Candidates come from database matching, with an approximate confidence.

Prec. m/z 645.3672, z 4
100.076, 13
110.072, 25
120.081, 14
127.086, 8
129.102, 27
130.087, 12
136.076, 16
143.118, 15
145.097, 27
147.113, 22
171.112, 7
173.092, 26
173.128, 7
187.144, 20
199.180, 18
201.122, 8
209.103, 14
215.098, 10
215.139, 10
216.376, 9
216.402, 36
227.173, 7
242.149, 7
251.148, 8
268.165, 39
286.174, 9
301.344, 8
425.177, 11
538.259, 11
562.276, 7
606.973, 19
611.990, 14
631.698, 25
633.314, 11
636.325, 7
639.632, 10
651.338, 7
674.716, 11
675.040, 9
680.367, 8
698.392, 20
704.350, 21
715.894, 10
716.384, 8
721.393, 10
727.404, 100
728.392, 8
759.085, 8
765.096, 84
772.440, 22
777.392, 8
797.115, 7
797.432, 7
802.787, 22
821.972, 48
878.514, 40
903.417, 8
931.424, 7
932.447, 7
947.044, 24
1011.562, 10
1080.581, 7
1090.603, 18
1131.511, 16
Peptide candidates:
1) ATLLSAEHIVIATGGRPRYPTQVK | near certain
Precursor mass error: +0.2 ppm
Matched intensity: 67%
Bond coverage: 12 of 23
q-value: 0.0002
From protein: Thioredoxin reductase 2, mitochondrial (Txnrd2, Q9JLT4)
Position in protein: 176-199
Taxon: Mus musculus
Precursor neutral mass: 2577.440 Da
Marked peaks: y1 147.113 | y12(2+) 680.367 | y13(2+) 715.894 | y14(2+) 772.440 | y15(2+) 821.972 | y16(2+) 878.514 | y17(2+) 947.044 | y17(3+) 631.698 | y18(2+) 1011.562 | y18(3+) 674.716 | y19(3+) 698.392 | y20(2+) 1090.603 | y20(3+) 727.404 | y21(3+) 765.096 | y22(3+) 802.787 | b2 173.092 | b3 286.174 | y1-H2O 129.102 | y1-NH3 130.087 | b3-H2O 268.165 | a2 145.097 | LS-CO internal 173.128 | TL-CO internal 187.144 | LL-CO internal 199.180 | LS internal 201.122 | TL internal 215.139 | LL internal 227.173 | HI internal 251.148 | SAEH internal 425.177 | H immonium 110.072 | Y immonium 136.076

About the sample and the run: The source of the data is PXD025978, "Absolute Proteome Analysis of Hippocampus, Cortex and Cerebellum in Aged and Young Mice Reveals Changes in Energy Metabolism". The biological source of the sample is Mus musculus. Conditions of this sample: strain: C57BL/10J; extract: SDS lysate, MED FASP LysC and trypsin digest. Digestion of the proteins employed trypsin. Run on Q Exactive HF, fragmented with HCD.